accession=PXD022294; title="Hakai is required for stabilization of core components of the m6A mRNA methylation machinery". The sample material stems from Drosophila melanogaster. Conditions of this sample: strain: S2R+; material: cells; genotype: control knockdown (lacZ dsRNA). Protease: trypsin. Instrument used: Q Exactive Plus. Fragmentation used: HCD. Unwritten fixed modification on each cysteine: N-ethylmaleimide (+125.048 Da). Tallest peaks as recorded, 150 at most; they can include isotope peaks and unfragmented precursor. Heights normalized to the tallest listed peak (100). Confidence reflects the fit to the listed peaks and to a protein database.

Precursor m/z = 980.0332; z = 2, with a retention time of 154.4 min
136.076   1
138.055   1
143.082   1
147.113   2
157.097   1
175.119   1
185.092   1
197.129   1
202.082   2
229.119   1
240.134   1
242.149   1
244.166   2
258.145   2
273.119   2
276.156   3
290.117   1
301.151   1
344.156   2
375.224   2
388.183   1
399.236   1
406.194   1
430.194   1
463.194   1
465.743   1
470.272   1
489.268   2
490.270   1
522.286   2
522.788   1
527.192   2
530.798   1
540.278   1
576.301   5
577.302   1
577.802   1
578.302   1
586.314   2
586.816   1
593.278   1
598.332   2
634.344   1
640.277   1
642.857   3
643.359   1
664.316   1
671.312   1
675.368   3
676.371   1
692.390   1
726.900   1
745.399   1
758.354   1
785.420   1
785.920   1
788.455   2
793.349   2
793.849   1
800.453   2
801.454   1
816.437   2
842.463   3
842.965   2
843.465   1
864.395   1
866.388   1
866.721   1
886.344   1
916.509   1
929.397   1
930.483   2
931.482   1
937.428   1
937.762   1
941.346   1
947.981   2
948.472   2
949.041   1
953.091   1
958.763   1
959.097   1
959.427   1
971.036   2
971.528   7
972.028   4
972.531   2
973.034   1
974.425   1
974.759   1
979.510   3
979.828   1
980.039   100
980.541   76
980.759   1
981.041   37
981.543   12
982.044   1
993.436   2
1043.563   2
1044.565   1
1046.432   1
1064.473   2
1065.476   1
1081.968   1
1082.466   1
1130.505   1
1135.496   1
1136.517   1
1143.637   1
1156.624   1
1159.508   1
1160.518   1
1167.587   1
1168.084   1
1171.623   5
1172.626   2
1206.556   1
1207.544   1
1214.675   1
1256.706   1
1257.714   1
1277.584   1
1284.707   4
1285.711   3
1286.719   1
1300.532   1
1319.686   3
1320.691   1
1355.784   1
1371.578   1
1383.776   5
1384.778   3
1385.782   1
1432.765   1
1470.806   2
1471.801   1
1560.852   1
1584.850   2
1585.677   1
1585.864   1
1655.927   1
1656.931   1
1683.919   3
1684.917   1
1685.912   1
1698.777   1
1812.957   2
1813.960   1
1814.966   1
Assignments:
- y1 +K, 147.113
- y2 +E, 276.156
- y3 +V, 375.224
- y4 +N, 489.268
- y5 +S, 576.301
- y6 +V, 675.368
- y7 +I, 788.455
- y8 +Q, 916.509
- y10 +NL, 1143.637
- y11 +A, 1214.675
- y14 +AQF, 1560.852
- b3 +RLE, 399.236
- b4 +A, 470.272
- b5 +Q, 598.332
- b6 +F, 745.399
- b7 +A, 816.437
- b8 +N, 930.483
- b8^2+, 465.743
- b9 +L, 1043.563
- b9^2+, 522.286
- b10 +Q, 1171.623
- b10^2+, 586.314
- b11 +I, 1284.707
- b11^2+, 642.857
- b12 +V, 1383.776
- b12^2+, 692.390
- b13 +S, 1470.806
- b14 +N, 1584.850
- b15 +V, 1683.919
- b15^2+, 842.463
- b16 +E, 1812.957
- y2-H2O, 258.145
- b11-NH3^2+, 634.344
- b13-H2O^2+, 726.900
- a11, 1256.706
- a12, 1355.784
- a15, 1655.927
- prec-H2O^2+, 971.036
- prec-NH3^2+, 971.528
- prec^2+, 980.039
- int. SN, 202.082
- int. VE, 229.119
- int. LQ, 242.149
- int. VSN, 301.151
- int. SNVE, 430.194
- y4 M+1, 490.270
- b9^2+ M+1, 522.788
- y5 M+1, 577.302
- b10^2+ M+1, 586.816
- b11^2+ M+1, 643.359
- y6 M+1, 676.371
- b15^2+ M+1, 842.965
- b15^2+ M+2, 843.465
- b8 M+1, 931.482
- prec-NH3^2+ M+1, 972.028
- prec-NH3^2+ M+2, 972.531
- prec-NH3^2+ M+3, 973.034
- prec^2+ M+1, 980.541
- prec^2+ M+2, 981.041
- prec^2+ M+3, 981.543
- b9 M+1, 1044.565
- b10 M+1, 1172.626
- a11 M+1, 1257.714
- b11 M+1, 1285.711
- b11 M+2, 1286.719
- b12 M+1, 1384.778
- b12 M+2, 1385.782
- b13 M+1, 1471.801
- b14 M+1, 1585.864
- a15 M+1, 1656.931
- b15 M+1, 1684.917
- b15 M+2, 1685.912
- b16 M+1, 1813.960
- b16 M+2, 1814.966
Rank 1: RLEAQFANLQIVSNVEK
Posterior probability: 99%
Molecular formula: C86H143N25O27
Theoretical neutral mass: 1958.0585 Da
Precursor mass error: -3.4 ppm
Explained intensity: 82%
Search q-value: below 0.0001
Precursor neutral mass: 1958.052 Da
Order taken from the database: R1-E3